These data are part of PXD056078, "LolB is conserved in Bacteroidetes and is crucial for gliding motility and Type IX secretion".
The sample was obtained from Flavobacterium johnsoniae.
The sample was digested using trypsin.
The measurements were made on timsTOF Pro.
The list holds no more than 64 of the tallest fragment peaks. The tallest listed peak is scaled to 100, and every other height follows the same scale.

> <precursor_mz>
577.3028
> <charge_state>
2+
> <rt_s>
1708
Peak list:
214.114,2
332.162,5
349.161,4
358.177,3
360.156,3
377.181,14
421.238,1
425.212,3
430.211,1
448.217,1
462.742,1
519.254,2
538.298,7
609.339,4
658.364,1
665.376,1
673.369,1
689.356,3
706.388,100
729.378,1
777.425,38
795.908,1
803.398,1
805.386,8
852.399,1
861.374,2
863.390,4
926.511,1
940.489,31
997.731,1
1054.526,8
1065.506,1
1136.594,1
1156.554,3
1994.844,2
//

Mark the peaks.
y3 +SYR = 425.212 | y4 +I = 538.298 | y5 +A = 609.339 | y6 +P = 706.388 | y7 +A = 777.425 | y8 +Y = 940.489 | y9 +N = 1054.526 | b3 +VNY = 377.181 | b4 +A = 448.217 | y6-17 = 689.356 | y9-17^2 = 519.254 | b3-17 = 360.156 | b4-18 = 430.211 | internal-YAP = 332.162

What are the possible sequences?
VNYAPAISYR
Match probability: 99%

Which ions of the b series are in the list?
b3 and b4.